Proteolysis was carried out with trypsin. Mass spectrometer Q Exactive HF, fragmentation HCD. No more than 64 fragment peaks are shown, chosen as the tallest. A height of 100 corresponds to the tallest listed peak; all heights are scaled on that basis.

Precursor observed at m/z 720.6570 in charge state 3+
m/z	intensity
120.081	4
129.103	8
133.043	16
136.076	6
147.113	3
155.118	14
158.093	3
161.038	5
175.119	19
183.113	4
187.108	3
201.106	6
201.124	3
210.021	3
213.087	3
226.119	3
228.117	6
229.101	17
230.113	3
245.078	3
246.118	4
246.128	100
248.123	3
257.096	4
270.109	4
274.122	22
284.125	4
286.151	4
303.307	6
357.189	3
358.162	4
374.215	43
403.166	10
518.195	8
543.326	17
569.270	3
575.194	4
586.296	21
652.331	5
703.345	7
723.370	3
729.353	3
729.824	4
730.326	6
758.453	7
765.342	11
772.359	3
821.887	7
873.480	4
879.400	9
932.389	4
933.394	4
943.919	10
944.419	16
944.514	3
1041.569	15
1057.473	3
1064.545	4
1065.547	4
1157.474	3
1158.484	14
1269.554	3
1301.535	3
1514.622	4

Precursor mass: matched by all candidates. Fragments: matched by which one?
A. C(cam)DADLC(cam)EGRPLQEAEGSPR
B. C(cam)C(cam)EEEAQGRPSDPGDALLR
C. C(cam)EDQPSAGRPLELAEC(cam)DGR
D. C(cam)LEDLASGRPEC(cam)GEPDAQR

Choice D (C(cam)LEDLASGRPEC(cam)GEPDAQR). How many b and y ions match? 1 for A, 1 for B, 1 for C and 14 for D.

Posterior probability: 99%
Fragment matches: 246.128 a2; 374.215 y3; 274.122 b2; 586.296 y5; 175.119 y1; 944.419 y17 2+ M+1; 133.043 a1; 1158.484 y10; 765.342 y14 2+; 403.166 b3; 943.919 y17 2+; 879.400 y16 2+; 518.195 b4; 821.887 y15 2+; 730.326 y13 2+ M+1; 933.394 y8 M+1; 932.389 y8; 729.824 y13 2+; 286.151 y2-NH3; 284.125 GEP internal; 358.162 LED internal; 245.078 ED internal; 213.087 PD internal; 569.270 y5-NH3; 357.189 y3-NH3; 158.093 y1-NH3; 772.359 y7